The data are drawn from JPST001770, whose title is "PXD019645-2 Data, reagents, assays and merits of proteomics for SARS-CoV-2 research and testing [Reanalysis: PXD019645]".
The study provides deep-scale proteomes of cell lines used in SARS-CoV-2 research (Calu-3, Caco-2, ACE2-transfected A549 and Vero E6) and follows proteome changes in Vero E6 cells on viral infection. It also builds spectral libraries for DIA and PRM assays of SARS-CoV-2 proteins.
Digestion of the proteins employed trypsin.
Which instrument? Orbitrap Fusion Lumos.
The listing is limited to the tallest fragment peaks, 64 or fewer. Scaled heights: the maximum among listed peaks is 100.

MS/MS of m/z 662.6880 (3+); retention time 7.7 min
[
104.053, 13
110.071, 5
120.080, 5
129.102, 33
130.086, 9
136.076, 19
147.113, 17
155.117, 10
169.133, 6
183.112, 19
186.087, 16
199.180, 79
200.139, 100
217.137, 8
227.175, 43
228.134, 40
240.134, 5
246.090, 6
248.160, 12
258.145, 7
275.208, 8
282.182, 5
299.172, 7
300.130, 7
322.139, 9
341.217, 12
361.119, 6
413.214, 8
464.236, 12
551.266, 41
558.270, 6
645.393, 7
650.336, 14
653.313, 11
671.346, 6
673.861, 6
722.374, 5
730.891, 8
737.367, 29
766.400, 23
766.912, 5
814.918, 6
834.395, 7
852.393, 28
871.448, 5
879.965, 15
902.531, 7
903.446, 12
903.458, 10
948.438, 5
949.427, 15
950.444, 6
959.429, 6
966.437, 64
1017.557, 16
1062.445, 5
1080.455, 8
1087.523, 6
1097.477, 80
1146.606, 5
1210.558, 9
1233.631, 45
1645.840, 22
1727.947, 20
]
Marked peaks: 147.11 -> y1 +K, 275.21 -> y2 +K, 645.39 -> y5 +EQL, 902.53 -> y7 +EK, 1017.56 -> y8 +D, 1146.61 -> y9 +E, 1233.63 -> y10 +S, 673.86 -> y11(2+) +L, 766.40 -> y13(2+) +AN, 1645.84 -> y14 +N, 879.97 -> y15(2+) +L, 228.13 -> b2 +NL, 341.22 -> b3 +L, 129.10 -> y1-H2O, 130.09 -> y1-NH3, 722.37 -> y12-NH3(2+), 871.45 -> y15-NH3(2+), 200.14 -> a2, 299.17 -> int LNA, 300.13 -> int NAN, 413.21 -> int LNAN
Shortlist:
1. NLLNANLSEDEKEQLKK	0.99
PTMs: none | Elemental formula: C84H144N24O31 | Explained intensity: 36% | Bonds covered: 11 of 16 | Precursor neutral mass: 1985.042 Da | Order not fixed by the main ion series: N1-L2, A5-N6, E11-K12, E13-L15